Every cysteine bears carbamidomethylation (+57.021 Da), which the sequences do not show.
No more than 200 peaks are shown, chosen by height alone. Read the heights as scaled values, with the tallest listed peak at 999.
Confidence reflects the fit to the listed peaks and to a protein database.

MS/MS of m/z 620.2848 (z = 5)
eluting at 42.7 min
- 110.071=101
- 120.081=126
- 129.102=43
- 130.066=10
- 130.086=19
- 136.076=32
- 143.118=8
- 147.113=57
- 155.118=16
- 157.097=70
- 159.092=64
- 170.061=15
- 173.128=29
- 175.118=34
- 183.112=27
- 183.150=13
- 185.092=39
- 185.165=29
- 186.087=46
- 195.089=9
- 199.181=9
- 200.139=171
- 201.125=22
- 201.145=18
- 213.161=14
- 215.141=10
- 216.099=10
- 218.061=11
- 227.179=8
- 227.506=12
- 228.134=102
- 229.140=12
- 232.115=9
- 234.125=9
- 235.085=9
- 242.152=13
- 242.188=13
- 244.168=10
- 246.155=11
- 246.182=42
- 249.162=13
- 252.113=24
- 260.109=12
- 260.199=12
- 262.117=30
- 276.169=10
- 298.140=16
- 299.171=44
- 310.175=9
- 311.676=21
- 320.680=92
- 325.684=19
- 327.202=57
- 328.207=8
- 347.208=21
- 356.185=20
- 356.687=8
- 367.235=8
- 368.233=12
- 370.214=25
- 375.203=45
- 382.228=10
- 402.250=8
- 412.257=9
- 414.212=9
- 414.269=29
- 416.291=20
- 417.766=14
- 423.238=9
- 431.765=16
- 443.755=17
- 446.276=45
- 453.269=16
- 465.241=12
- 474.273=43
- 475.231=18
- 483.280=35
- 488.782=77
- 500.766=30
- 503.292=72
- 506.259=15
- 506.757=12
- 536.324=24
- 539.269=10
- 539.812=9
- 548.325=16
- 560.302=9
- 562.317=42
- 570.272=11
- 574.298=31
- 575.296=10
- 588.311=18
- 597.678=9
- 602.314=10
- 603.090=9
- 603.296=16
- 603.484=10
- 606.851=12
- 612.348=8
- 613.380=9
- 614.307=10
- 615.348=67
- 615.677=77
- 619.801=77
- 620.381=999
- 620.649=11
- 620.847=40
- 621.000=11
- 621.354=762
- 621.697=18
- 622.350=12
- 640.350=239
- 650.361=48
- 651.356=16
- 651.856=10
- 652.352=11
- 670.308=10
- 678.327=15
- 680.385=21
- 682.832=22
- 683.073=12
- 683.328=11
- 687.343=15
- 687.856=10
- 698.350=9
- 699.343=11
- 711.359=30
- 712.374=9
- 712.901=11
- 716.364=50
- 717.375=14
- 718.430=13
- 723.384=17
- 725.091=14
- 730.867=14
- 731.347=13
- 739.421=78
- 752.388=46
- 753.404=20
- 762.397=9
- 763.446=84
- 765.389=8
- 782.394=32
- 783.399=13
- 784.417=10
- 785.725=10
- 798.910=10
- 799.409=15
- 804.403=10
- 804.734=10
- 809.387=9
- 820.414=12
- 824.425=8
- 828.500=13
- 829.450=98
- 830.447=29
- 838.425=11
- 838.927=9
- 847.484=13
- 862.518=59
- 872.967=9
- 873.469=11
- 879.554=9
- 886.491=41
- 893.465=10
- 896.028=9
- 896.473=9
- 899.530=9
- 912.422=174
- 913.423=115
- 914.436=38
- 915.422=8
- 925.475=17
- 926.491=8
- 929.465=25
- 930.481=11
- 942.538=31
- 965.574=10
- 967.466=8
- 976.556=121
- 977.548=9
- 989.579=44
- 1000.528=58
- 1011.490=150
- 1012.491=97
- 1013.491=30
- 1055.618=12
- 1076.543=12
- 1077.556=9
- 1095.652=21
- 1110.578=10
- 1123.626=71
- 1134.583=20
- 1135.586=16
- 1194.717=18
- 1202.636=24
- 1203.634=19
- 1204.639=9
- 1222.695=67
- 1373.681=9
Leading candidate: SPWGCVGHGALYHSQSPEAFFAHCPGIK (confidence 0.90)
Modifications: only the fixed ones | Chemical formula: C140H197N39O38S2 | Theoretical neutral mass: 3096.4123 Da | Share of listed intensity explained: 16% | Bond coverage: 11 of 27 | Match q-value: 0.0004
Fragment assignments:
ion	m/z
imm H	110.071
imm F	120.081
y1-H2O	129.102
y1-NH3	130.086
imm Y	136.076
y1	147.113
a2	157.097
imm W	159.092
b2	185.092
y2-H2O	242.188
y2	260.199
PEA internal	298.140
y6²⁺	356.185
y6²⁺ M+1	356.687
LYH internal	414.212
y4	414.269
y8²⁺	465.241
y5	574.298
y5 M+1	575.296
y12-H2O²⁺	678.327
y12²⁺	687.343
y6	711.359
y13²⁺	730.867
y7	782.394
y7 M+1	783.399
y8-NH3	912.422
y8-NH3 M+1	913.423
y8	929.465
y9	1076.543
y9 M+1	1077.556
y12	1373.681

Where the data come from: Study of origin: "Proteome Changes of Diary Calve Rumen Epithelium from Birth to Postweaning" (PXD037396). The sample derives from Bos taurus. Sample details: strain: Holstein; material: rumen epithelium. Proteins were digested with trypsin. Spectra were acquired by HCD fragmentation; the instrument was Q Exactive HF.